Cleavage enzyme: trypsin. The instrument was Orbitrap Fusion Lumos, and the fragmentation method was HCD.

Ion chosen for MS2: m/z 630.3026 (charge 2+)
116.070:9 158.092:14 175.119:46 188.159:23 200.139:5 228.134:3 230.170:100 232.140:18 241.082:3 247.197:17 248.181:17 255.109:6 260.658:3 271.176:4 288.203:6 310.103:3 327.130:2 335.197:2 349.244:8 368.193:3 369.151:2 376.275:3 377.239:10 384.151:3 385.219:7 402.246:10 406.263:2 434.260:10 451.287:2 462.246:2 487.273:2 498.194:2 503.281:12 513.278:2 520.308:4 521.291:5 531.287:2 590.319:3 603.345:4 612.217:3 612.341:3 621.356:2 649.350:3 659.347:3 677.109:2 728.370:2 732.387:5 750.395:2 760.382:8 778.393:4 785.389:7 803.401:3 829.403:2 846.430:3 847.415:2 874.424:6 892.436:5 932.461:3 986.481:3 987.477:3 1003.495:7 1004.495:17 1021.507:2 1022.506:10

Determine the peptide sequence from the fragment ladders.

The 2+ precursor at m/z 630.3026 corresponds to a neutral mass of 1258.591 Da.

y series from the C-terminal end, starting value H2O + H+ (19.018):
y1 175.119: +156.101 = R
y2 288.203: +113.084 = L/I
y3 402.246: +114.043 = N
y4 531.287: +129.041 = E
y5 659.347: +128.060 = Q
Delta mass, final y ion to intact peptide (MH+): 600.25 = an unresolved gap

b ladder, read from the N-terminal end, beginning with a proton (1.007):
b1 377.239: +376.232 = F with the terminal +229.16
b2 434.260: +57.021 = G

Between the cleavages of b 434.260 and y 659.347, by the precursor mass: 167.00 = S(+79.97)

The match is the peptide (tmt)-FGS(ph)QENLR. Its calculated mass is 1258.591 Da. The mass differences alone cannot distinguish L from I.

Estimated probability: 99%
Identified fragments: 175.119 (y1); 288.203 (y2); 402.246 (y3); 531.287 (y4); 659.347 (y5); 377.239 (b1); 434.260 (b2); 158.092 (y1-NH3); 271.176 (y2-NH3); 385.219 (y3-NH3); 513.278 (y4-H2O); 728.370 (y6-H3PO4); 785.389 (y7-H3PO4); 503.281 (b3-H3PO4); 760.382 (b5-H3PO4); 874.424 (b6-H3PO4); 349.244 (a1); 406.263 (a2); 230.170 (cleaved tag)